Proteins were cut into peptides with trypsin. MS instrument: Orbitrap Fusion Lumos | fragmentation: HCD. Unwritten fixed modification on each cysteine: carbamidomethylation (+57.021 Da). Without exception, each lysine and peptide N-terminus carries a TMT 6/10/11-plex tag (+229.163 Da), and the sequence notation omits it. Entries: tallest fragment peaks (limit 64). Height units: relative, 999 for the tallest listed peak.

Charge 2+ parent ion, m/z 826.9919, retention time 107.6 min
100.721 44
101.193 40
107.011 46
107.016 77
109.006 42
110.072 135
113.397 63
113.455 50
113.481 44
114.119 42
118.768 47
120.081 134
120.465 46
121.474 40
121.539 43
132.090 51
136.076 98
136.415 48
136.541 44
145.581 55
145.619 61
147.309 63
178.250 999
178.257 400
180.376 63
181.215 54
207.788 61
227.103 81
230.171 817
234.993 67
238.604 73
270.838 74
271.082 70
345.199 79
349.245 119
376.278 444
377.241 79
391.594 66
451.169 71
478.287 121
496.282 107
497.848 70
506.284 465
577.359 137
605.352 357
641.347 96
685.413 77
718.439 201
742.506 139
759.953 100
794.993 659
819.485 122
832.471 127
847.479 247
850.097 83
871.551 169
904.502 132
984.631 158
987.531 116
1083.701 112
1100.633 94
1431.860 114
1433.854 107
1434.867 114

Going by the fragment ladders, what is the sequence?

From precursor m/z 826.9919 and charge 2+, the neutral mass comes to 1651.969 Da.

b series (read from the N-terminus; start 1.007, a proton):
b1 377.241: +376.234 = F with the terminal +229.16
b2 506.284: +129.043 = E
b3 605.352: +99.068 = V
b4 718.439: +113.087 = L/I
b5 847.479: +129.040 = E
b6 904.502: +57.023 = G
From the last b ion up to MH+ less water: 730.46 = a gap, left open

Combined: FEVLEG[730.46 Da]. These steps give only the mass of each gap. L = Leu or Ile.

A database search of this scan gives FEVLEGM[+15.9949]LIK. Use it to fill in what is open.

The gap of 730.46 is M[+15.9949]LIK[+229.1629], calculated 730.461.
Peptide mass: 1651.962 Da (calculated).

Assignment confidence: 99%
Peak annotations:
  120.081 imm F
  230.171 whole tag
  349.245 a1
  376.278 y1
  377.241 b1
  478.287 a2
  506.284 b2
  577.359 a3
  605.352 b3
  718.439 b4
  742.506 y5-CH4SO
  794.993 precursor-CH4SO(2+)
  819.485 a5
  847.479 b5
  871.551 y6-CH4SO
  904.502 b6
  984.631 y7-CH4SO
  1083.701 y8-CH4SO